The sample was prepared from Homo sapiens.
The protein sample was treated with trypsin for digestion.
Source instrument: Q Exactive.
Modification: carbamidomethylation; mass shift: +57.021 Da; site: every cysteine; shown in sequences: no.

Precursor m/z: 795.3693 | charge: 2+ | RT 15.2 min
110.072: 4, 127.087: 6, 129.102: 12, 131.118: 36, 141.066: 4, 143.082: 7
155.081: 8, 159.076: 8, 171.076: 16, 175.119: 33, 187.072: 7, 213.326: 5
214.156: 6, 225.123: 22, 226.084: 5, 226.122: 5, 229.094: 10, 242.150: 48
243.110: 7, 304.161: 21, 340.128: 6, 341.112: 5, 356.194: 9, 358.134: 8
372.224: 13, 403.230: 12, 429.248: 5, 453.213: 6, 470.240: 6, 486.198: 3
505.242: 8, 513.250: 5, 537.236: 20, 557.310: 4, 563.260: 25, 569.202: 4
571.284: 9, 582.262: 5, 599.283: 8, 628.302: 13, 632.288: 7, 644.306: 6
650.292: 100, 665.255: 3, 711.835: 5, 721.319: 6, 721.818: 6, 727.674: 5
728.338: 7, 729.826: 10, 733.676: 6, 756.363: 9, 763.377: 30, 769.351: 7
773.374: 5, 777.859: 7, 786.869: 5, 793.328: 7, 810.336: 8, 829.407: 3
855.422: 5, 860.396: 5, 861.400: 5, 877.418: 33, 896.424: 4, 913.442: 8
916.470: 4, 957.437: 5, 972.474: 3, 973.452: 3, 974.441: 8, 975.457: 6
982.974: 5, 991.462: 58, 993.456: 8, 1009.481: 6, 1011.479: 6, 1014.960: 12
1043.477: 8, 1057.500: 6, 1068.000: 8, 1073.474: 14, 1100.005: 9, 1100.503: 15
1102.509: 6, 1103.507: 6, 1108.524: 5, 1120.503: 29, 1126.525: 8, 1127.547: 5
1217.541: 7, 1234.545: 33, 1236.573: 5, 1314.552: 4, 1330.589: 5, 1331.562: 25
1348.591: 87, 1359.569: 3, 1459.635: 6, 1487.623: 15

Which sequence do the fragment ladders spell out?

Precursor (2+) at m/z 795.3693: neutral mass 1588.724 Da.

y series (read from the C-terminus; start 19.018, water plus a proton):
y1 175.119: +156.101 = R
y2 304.161: +129.042 = E
y3 403.230: +99.069 = V
y4 563.260: +160.030 = C(+57.02)
y5 650.292: +87.032 = S
y6 763.377: +113.085 = L/I
y7 877.418: +114.041 = N
y8 991.462: +114.044 = N
y9 1120.503: +129.041 = E
y10 1234.545: +114.042 = N
y11 1348.591: +114.046 = N
Beyond the last y ion, up to the whole peptide (MH+): 241.14 = possibly L/I + Q (order not shown)

For the b series, read from the N-terminus and start from a proton (1.007):
b2 242.150: +241.143 = possibly L/I + Q (order not shown)
b3 356.194: +114.044 = N
b4 470.240: +114.046 = N
b5 599.283: +129.043 = E

Sequence with mass gaps: <gap 241.143>NNENNLSCVER. Mass does not tell L from I, so L stands for either.

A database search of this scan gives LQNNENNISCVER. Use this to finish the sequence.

- LQ: calculated 241.143, observed 241.143
Its calculated mass is 1588.726 Da, and the precursor gives 1588.724.

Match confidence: very high
Annotation:
* 650.292 = y5
* 1348.591 = y11
* 991.462 = y8
* 242.150 = b2
* 877.418 = y7
* 1234.545 = y10
* 175.119 = y1
* 763.377 = y6
* 1120.503 = y9
* 1331.562 = y11-NH3
* 563.260 = y4
* 225.123 = b2-NH3
* 304.161 = y2
* 403.230 = y3
* 729.826 = y12-H2O 2+
* 229.094 = int(NN)
* 356.194 = b3
* 571.284 = a5
* 810.336 = b7-NH3
* 974.441 = y8-NH3
* 358.134 = int(NNE)
* 599.283 = b5
* 243.110 = int(QN)
* 340.128 = int(NNE-H2O)
* 470.240 = b4
* 214.156 = a2
* 453.213 = b4-NH3
* 1330.589 = y11-H2O
* 860.396 = y7-NH3
* 973.452 = y8-H2O